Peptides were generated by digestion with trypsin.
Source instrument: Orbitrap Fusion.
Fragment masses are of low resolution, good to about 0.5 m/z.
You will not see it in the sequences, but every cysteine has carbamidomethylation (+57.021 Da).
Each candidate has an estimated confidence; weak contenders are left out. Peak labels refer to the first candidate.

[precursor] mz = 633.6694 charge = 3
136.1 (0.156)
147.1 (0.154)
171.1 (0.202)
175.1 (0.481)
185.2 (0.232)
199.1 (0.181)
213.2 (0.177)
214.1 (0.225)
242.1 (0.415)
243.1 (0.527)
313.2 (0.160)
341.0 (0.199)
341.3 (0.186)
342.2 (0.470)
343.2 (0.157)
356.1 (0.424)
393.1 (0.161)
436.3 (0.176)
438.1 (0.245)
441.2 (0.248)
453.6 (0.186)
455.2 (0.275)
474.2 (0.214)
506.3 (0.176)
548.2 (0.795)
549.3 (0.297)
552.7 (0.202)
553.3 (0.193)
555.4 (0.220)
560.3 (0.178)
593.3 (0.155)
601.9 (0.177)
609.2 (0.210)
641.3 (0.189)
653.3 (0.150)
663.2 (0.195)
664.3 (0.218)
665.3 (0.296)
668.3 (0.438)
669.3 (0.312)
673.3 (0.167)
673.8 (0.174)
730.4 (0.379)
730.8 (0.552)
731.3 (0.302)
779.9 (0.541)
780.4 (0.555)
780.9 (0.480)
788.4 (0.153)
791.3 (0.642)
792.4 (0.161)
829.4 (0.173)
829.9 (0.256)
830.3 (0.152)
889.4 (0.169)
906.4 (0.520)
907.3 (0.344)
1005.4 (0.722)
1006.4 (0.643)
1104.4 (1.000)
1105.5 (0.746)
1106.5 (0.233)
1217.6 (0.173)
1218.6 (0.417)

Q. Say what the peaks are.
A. b4++ 171.1, y1+ 175.1, a3+ 214.1, b3+ 242.1, a4+ 313.2, b4+ 341.3, y4-NH3+ 474.2, y5+ 548.2, y5+ isotope 549.3, y10++ 552.7, y11++ 609.2, y6+ 663.2, b7-H2O+ or y12-H2O++ 664.3, b7-NH3+ 665.3, y12++ 673.8, y13++ 730.8, y14++ 779.9, y7+ 791.3, y7+ isotope 792.4, y15++ 829.9, y8-NH3+ 889.4, y8+ 906.4, y8+ isotope 907.3, y9+ 1005.4, y10+ 1104.4, y10+ isotope 1105.5, y11+ 1217.6

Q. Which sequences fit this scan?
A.
  AGIVVNQIVVDKDGNSDR - 99%

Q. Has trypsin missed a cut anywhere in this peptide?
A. 1, C-terminal to K12.

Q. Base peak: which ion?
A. Ion: y10+. m/z: 1104.4. Corresponds to the last 10 residues (VVDKDGNSDR), charge 1+.

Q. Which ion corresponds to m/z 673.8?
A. The ion at m/z 673.8 is y12++, corresponding to the last 12 residues (QIVVDKDGNSDR), charge 2+.

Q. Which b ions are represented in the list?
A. b3 and b4.